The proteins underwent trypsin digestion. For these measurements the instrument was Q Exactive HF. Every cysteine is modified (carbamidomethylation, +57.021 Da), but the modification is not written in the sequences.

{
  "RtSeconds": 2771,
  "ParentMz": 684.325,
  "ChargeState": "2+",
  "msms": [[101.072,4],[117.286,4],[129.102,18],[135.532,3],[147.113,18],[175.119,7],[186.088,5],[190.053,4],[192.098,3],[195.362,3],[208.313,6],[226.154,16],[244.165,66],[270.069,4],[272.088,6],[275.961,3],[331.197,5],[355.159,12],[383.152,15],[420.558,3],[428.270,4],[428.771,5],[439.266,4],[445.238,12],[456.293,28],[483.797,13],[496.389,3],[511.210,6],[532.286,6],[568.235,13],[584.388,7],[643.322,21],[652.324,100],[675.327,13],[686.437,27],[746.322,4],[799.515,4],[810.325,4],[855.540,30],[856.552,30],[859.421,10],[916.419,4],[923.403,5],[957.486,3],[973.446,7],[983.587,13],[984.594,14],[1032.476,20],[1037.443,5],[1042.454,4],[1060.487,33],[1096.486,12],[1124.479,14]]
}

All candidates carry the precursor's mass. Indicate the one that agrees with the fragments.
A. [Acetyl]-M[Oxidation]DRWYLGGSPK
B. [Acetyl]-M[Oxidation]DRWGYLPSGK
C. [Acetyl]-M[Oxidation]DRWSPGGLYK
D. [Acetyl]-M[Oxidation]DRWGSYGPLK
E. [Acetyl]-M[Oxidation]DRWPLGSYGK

A ([Acetyl]-M[Oxidation]DRWYLGGSPK).

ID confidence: 99%
Peak annotations:
129.102	y1-H2O
147.113	y1
190.053	b1
226.154	y2-H2O
244.165	y2
331.197	y3
445.238	y5
532.286	y9 2+
652.324	precursor-CH4SO 2+
675.327	precursor-H2O 2+
746.322	b5-CH4SO
810.325	b5
923.403	b6
973.446	b8-CH4SO
1037.443	b8
1060.487	b9-CH4SO
1096.486	a9
1124.479	b9